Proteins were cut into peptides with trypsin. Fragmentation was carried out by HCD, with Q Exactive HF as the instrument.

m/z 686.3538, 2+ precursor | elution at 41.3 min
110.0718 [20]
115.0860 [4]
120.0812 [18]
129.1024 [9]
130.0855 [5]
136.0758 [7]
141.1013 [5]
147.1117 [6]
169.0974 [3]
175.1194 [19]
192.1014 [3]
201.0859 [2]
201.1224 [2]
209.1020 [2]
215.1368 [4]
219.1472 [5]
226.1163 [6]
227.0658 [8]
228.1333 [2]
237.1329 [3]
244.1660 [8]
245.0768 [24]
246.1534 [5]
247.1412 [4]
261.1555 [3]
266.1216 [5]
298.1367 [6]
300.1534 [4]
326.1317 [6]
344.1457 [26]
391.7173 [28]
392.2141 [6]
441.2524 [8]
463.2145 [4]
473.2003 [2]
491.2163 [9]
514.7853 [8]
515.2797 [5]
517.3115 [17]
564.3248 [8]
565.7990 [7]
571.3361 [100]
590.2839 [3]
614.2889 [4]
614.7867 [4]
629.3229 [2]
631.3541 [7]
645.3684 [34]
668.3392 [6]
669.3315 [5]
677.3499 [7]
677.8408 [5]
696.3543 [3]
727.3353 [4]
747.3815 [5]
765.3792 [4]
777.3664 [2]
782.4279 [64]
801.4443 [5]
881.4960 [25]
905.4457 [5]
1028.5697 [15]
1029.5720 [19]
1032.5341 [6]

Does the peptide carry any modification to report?
No, there is none to report.

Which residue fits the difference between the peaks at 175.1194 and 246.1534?
The observed gap, 71.0340, agrees with the residue mass of alanine (A), 71.0371.

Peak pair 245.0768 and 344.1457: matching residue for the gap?
The distance between the peaks is 99.0689, which fits the residue mass of valine (V), 99.0684.

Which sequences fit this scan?
- EDVFVHQSAIAR [0.99]

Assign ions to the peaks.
{"y1": 175.12, "y2": 246.15, "y5": 517.31, "y6": 645.37, "y7": 782.43, "y7++": 391.72, "y8": 881.50, "y8++": 441.25, "y9": 1028.57, "y9++": 514.79, "y10++": 564.32, "b2": 245.08, "b3": 344.15, "b4": 491.22, "b5": 590.28, "b6": 727.34, "b2-H2O": 227.07, "b3-H2O": 326.13, "b4-H2O": 473.20, "precursor-H2O++": 677.35, "precursor-NH3++": 677.84, "int. VH": 237.13, "immonium H": 110.07, "immonium F": 120.08, "y9 M+1": 1029.57}

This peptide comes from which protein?
LD37574p (yps, Q95RE4), residues 85 to 96.

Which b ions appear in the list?
b2, b3, b4, b5 and b6.